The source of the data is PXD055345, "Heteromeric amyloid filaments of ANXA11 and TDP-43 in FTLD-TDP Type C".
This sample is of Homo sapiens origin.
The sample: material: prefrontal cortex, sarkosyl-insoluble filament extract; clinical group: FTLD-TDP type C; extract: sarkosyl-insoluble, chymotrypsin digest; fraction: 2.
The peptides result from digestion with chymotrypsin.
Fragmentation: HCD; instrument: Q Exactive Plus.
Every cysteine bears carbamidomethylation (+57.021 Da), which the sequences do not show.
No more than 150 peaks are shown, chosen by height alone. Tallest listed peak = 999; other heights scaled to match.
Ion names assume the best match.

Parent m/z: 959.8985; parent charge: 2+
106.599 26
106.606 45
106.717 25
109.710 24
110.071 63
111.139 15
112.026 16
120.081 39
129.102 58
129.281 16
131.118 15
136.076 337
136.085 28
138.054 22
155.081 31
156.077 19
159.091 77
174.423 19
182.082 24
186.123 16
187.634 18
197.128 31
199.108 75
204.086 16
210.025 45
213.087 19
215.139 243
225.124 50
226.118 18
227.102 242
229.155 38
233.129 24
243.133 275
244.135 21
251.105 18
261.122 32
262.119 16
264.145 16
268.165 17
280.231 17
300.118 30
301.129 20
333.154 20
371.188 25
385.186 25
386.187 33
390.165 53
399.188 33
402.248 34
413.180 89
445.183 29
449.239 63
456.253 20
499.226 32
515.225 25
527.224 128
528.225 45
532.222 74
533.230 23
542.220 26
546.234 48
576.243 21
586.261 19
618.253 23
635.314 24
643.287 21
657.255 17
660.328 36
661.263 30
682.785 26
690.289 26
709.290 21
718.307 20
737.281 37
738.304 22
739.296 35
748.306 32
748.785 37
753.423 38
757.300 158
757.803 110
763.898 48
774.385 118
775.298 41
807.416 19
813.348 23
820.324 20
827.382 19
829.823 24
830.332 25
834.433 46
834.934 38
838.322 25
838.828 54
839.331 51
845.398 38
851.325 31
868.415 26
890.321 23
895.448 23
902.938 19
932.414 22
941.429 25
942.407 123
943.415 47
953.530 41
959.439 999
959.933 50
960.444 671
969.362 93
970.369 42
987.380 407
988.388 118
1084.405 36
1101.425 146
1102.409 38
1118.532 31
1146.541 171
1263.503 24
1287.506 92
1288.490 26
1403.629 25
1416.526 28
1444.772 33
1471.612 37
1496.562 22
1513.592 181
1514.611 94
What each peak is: 251.105 y2+, 445.183 y4+, 546.234 y5+, 661.263 y6+, 775.298 y7+, 890.321 y8+, 987.380 y9+, 1101.425 y10+, 1287.506 y11+, 1416.526 y12+, 1513.592 y13+, 757.300 y13++, 838.828 y14++, 243.133 b2+, 932.414 b7+, 969.362 y9-H2O+, 1084.405 y10-NH3+, 542.220 y10-H2O++, 1496.562 y13-NH3+, 748.306 y13-H2O++, 748.785 y13-NH3++, 829.823 y14-H2O++, 225.124 b2-H2O+, 215.139 a2+, 199.108 int PE-CO, 213.087 int PD, 227.102 int PE, 233.129 int YP-CO, 261.122 int YP, 301.129 int WN, 390.165 int YPE, 413.180 int PEW, 527.224 int PEWN, 576.243 int YPEW, 739.296 int PEWNPD, 110.071 immonium H, 136.076 immonium Y, 159.091 immonium W, 244.135 b2+ isotope, 528.225 int PEWN isotope, 757.803 y13++ isotope, 830.332 y14-H2O++ isotope, 839.331 y14++ isotope, 970.369 y9-H2O+ isotope, 988.388 y9+ isotope
Proposed peptide: EIYPEWNPDNDTGHTM
Reliability: 99%
Runners-up: none
PTMs: none
Monoisotopic mass: 1917.7839 Da
Intensity explained: 46%
Bond coverage: 12 of 15
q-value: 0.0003
Protein match: Matrin-3 (MATR3, P43243)
Protein's organism: Homo sapiens
Measured neutral mass: 1917.782 Da